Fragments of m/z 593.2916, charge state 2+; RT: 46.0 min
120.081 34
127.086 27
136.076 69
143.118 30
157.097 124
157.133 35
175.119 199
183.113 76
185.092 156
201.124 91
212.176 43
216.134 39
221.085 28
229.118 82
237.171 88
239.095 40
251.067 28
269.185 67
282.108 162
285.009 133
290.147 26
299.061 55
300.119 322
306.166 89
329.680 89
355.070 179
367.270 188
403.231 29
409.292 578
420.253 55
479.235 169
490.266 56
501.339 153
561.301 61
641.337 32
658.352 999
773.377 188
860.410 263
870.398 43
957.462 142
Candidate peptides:
1. LDPSDPASIDR: near certain
PTMs: none; Formula: C49H80N14O20; Theoretical neutral mass: 1184.5673 Da; Mass error: +1.1 ppm; Share of listed intensity explained: 60%; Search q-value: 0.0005; Source protein: Peptidyl-prolyl cis-trans isomerase (GCM10007049_14920, A0A918UNJ3); Position in protein: 201-211; Stretches of unproven order: L1-D2
Assignments: y1 (175.119); y2 (290.147); y3 (403.231); y4 (490.266); y5 (561.301); y6 (658.352); y6²⁺ (329.680); y7 (773.377); y8 (860.410); y9 (957.462); y9²⁺ (479.235); b2 (229.118); a2 (201.124); int. PS-CO (157.097); int. PS (185.092); int. DPS-H2O (282.108); int. DPS (300.119)

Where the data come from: The study examines the function and protein binding partners of the bacterial sulfonolipid IOR-1A, an inhibitor of rosette formation in the choanoflagellate Salpingoeca rosetta. Synthetic photoaffinity IOR probes were applied to live cells or lysates of S. rosetta and of the bacteria Algoriphagus machipongonensis and Echinicola pacifica. After UV crosslinking, probe-bound proteins were enriched and identified by chemical proteomics. Protein cleavage by trypsin.